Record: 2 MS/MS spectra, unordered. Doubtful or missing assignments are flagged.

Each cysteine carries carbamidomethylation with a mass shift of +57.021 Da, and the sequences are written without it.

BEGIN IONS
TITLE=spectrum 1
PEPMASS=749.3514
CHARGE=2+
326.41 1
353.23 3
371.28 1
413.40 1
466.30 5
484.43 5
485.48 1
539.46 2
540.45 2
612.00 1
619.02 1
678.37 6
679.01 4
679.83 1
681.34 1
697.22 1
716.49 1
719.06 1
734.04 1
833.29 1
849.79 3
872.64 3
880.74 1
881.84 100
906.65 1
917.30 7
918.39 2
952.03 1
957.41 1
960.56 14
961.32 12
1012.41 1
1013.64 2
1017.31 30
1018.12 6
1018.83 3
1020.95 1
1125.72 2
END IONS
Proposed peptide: unassigned
Precursor neutral mass: 1496.688 Da

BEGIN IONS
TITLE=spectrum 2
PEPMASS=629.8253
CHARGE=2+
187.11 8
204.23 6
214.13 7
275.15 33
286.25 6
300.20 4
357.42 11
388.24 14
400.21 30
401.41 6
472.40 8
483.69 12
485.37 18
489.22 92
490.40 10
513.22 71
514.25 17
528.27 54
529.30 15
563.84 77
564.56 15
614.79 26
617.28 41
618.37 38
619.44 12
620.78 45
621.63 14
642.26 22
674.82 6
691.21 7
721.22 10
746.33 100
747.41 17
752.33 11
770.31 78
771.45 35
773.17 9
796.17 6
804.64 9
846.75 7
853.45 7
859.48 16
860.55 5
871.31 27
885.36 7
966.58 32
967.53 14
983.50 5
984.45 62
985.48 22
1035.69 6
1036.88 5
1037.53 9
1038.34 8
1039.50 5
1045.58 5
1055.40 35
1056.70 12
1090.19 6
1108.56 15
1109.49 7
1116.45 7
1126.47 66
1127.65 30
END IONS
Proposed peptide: no peptide assigned
Precursor neutral mass: 1257.636 Da

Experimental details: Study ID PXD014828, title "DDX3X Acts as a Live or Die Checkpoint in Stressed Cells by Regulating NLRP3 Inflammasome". Sample source (organism): Mus musculus. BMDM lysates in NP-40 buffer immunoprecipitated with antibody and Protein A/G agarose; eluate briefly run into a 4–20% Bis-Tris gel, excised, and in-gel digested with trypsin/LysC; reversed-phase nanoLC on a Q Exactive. Enzyme used for proteolysis: trypsin. Instrument for these spectra: Q Exactive. Fragment m/z values are accurate only to about 0.5.